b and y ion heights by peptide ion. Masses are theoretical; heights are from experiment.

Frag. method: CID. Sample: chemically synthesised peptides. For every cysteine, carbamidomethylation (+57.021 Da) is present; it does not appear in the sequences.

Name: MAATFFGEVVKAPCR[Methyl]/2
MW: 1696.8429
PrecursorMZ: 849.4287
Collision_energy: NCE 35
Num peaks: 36
274.122 30 b3
349.165 10 y2
375.170 70 b4
422.247 20 y7++
446.218 609 y3
486.768 50 y8++
515.279 50 y9++
517.255 999 y4
522.238 110 b5
588.813 290 y10++
591.305 20 b11++
626.823 60 b12++
645.350 879 y5
662.348 290 y11++
669.307 60 b6
675.350 20 b13++
712.871 240 y12++
726.328 190 b7
744.419 829 y6
748.390 370 y13++
755.365 260 b14++
783.909 180 y14++
843.487 240 y7
855.371 40 b8
954.439 190 b9
972.530 200 y8
1029.551 969 y9
1053.507 220 b10
1176.619 769 y10
1181.602 90 b11
1252.639 549 b12
1323.688 220 y11
1349.692 20 b13
1424.735 60 y12
1495.773 30 y13
1509.723 80 b14

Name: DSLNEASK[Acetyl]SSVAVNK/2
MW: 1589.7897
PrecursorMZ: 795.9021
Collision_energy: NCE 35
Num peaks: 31
261.156 420 y2
360.224 290 y3
430.193 60 b4
431.261 999 y4
444.209 10 b8++
516.788 10 y10++
530.330 260 y5
531.241 40 b10++
559.236 200 b5
616.294 30 b12++
617.362 420 y6
630.273 240 b6
638.331 180 y12++
665.828 10 b13++
694.873 210 y13++
704.394 959 y7
717.305 90 b7
722.849 10 b14++
738.389 50 y14++
874.499 380 y8
887.411 360 b8
961.531 799 y9
974.443 260 b9
1032.568 609 y10
1061.475 60 b10
1160.543 290 b11
1161.611 280 y11
1231.580 370 b12
1275.654 110 y12
1330.649 759 b13
1444.691 160 b14

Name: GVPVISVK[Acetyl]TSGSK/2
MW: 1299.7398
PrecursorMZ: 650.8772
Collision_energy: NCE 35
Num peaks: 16
291.166 20 y3
353.218 20 b4
378.198 30 y4
466.302 50 b5
479.246 40 y5
553.334 20 b6
572.832 999 y11++
748.420 20 y7
822.508 30 b8
835.452 100 y8
923.556 20 b9
948.536 60 y9
1010.588 30 b10
1067.609 10 b11
1144.657 20 y11
1154.642 10 b12

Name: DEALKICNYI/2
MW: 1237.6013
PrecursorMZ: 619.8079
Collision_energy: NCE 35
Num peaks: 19
245.077 290 b2
279.150 20 b5++
295.165 140 y2
316.114 450 b3
409.208 90 y3
429.198 380 b4
472.729 50 b8++
497.773 160 y8++
554.261 999 b9++
557.293 110 b5
569.239 200 y4
670.377 220 b6
682.323 210 y5
810.418 569 y6
830.408 290 b7
923.502 190 y7
944.451 340 b8
994.539 320 y8
1107.514 190 b9

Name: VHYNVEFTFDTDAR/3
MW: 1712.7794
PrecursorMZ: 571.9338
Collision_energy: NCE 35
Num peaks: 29
175.119 54 y1
237.135 81 b2
246.156 567 y2
361.183 189 y3
362.667 297 y6++
371.680 162 b6++
400.198 27 b3
413.190 216 y7++
445.214 270 b7++
462.231 378 y4
486.725 972 y8++
495.738 999 b8++
514.241 108 b4
551.246 243 y9++
577.258 216 y5
600.780 54 y10++
613.309 162 b5
626.785 432 b10++
657.802 27 y11++
677.309 270 b11++
724.326 756 y6
734.823 216 b12++
742.352 432 b6
770.341 378 b13++
807.863 108 y13++
825.374 243 y7
889.420 270 b7
972.442 297 y8
990.468 297 b8

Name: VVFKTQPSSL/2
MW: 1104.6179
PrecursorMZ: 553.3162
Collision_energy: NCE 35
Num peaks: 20
199.144 220 b2
219.134 90 y2
346.213 60 b3
400.737 30 b7++
403.219 679 y4
444.253 50 b8++
454.248 130 y8++
474.307 80 b4
487.769 140 b9++
503.782 50 y9++
531.277 240 y5
575.355 70 b5
632.325 70 y6
703.414 669 b6
760.420 110 y7
800.466 20 b7
887.499 140 b8
907.488 999 y8
974.531 30 b9
1006.557 10 y9

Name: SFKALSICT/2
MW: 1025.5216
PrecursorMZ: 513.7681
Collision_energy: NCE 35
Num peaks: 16
217.624 999 b4++
235.108 64 b2
280.096 419 y2
363.203 64 b3
393.180 97 y3
434.240 48 b4
454.239 580 b8++
470.252 32 y8++
480.212 548 y4
547.324 758 b5
593.296 32 y5
634.356 113 b6
664.333 129 y6
747.440 419 b7
792.428 177 y7
907.471 210 b8

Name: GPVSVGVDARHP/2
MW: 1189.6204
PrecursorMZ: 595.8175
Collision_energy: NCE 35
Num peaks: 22
253.130 20 y2
254.150 40 b3
341.182 40 b4
376.196 30 y7++
409.231 50 y3
425.730 20 y8++
440.250 70 b5
469.756 180 b10++
480.268 420 y4
497.272 30 b6
518.780 30 y10++
538.286 999 b11++
567.307 50 y11++
694.363 120 y6
711.367 130 b8
751.385 759 y7
782.404 10 b9
850.453 140 y8
937.485 160 y9
938.505 200 b10
1036.553 30 y10
1075.564 180 b11

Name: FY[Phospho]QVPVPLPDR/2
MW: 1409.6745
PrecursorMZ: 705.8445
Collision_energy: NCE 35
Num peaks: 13
387.199 130 y3
391.105 40 b2
519.164 240 b3
597.336 410 y5
618.232 689 b4
696.404 50 y6
715.285 10 b5
793.457 999 y7
814.354 250 b6
892.525 70 y8
1020.584 30 y9
1024.490 150 b8
1236.570 20 b10

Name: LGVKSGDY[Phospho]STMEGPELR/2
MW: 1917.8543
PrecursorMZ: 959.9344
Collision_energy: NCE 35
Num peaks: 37
288.203 120 y2
398.276 100 b4
417.246 20 y3
450.697 50 b8++
485.308 120 b5
514.298 170 y4
542.330 40 b6
544.737 30 b10++
571.320 999 y5
610.257 40 b11++
631.760 10 y10++
657.357 400 b7
674.778 30 b12++
700.362 330 y6
703.289 10 b13++
761.300 20 y13++
816.337 140 b15++
825.347 929 y14++
831.403 250 y7
872.879 50 b16++
874.882 390 y15++
900.386 150 b8
903.392 210 y16++
932.451 220 y8
987.418 50 b9
1019.483 260 y9
1088.466 50 b10
1219.506 170 b11
1262.512 729 y10
1348.549 579 b12
1377.539 110 y11
1405.571 100 b13
1434.561 599 y12
1521.593 899 y13
1631.666 160 b15
1649.688 20 y14
1744.750 90 b16

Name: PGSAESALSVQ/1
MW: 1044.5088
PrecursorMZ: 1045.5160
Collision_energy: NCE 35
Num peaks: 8
442.193 363 b5
529.225 136 b6
600.262 227 b7
604.330 45 y6
713.346 999 b8
733.373 68 y7
800.378 522 b9
899.447 568 b10

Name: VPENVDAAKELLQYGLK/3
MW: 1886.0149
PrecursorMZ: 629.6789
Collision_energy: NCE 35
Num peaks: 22
197.128 53 b2
317.218 105 y3
326.171 210 b3
462.743 53 b9++
480.282 368 y4
527.264 105 b10++
583.806 421 b11++
608.340 578 y5
617.364 53 y11++
640.348 53 b12++
654.309 53 b6
674.877 210 y12++
704.378 105 b13++
721.424 999 y6
781.433 210 y14++
814.420 105 b15++
834.508 526 y7
845.954 473 y15++
870.962 105 b16++
894.481 421 y16++
924.479 53 b9
963.551 368 y8

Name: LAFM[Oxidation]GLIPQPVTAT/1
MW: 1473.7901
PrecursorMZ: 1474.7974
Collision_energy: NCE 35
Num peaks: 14
488.271 100 y5
536.254 10 b5
649.338 90 b6
713.383 999 y7
762.422 210 b7
826.467 80 y8
859.475 10 b8
987.533 290 b9
996.572 20 y10
1143.608 20 y11
1183.654 290 b11
1284.702 100 b12
1290.676 50 y12
1355.739 410 b13

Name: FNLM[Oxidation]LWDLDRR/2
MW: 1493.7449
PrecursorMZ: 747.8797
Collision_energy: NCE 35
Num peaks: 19
262.119 70 b2
331.220 999 y2
375.203 90 b3
430.722 30 y6++
446.247 20 y3
487.264 30 y7++
522.238 100 b4
559.331 460 y4
560.782 180 y8++
617.324 130 y9++
635.322 210 b5
674.358 150 y5
821.401 140 b6
860.437 40 y6
936.428 320 b7
973.521 30 y7
1049.512 70 b8
1164.539 380 b9
1320.641 90 b10